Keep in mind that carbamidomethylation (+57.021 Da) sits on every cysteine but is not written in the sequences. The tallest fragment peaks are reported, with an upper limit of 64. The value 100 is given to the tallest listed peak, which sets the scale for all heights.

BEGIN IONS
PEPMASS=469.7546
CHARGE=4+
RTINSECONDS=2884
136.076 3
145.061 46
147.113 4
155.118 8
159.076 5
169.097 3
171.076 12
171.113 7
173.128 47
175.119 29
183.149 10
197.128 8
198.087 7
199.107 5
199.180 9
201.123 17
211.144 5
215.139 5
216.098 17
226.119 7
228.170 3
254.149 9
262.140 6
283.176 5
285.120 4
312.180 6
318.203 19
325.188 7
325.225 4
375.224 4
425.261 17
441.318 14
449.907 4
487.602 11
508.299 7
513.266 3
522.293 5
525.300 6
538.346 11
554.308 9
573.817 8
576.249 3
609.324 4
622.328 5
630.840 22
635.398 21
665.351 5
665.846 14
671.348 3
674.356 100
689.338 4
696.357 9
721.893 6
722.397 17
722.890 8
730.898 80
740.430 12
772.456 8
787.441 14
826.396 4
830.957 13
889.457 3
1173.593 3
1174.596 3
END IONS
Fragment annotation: 175.12 [y1+ +R], 312.18 [y2+ +H], 425.26 [y3+ +L], 538.35 [y4+ +L], 635.40 [y5+ +P], 318.20 [y5++], 772.46 [y6+ +H], 508.30 [y8++ +SR], 573.82 [y9++ +M], 630.84 [y10++ +N], 674.36 [y11++ +S], 449.91 [y11+++], 730.90 [y12++ +L], 487.60 [y12+++], 787.44 [y13++ +L], 525.30 [y13+++], 830.96 [y14++ +S], 554.31 [y14+++], 145.06 [b2+ +SG], 216.10 [b3+ +A], 622.33 [y10-NH3++], 665.35 [y11-H2O++], 665.85 [y11-NH3++], 721.89 [y12-H2O++], 198.09 [b3-H2O+], 285.12 [b4-H2O+], 159.08 [internal AS], 173.13 [internal SL-CO], 183.15 [internal PL-CO], 201.12 [internal SL], 211.14 [internal PL]
Proposed peptides:
1. SGASLLSNMSRHPLLHR (very strong)
Theoretical neutral mass: 1874.9897 Da; Cleavages seen: 14 of 16; Precursor neutral mass: 1874.989 Da

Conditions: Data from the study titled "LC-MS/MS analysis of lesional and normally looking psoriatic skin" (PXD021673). Species sampled: Homo sapiens. Experimental condition: material: healthy skin; clinical group: healthy volunteer. Digested with trypsin. Tandem mass spectra were obtained on Q Exactive by means of HCD fragmentation.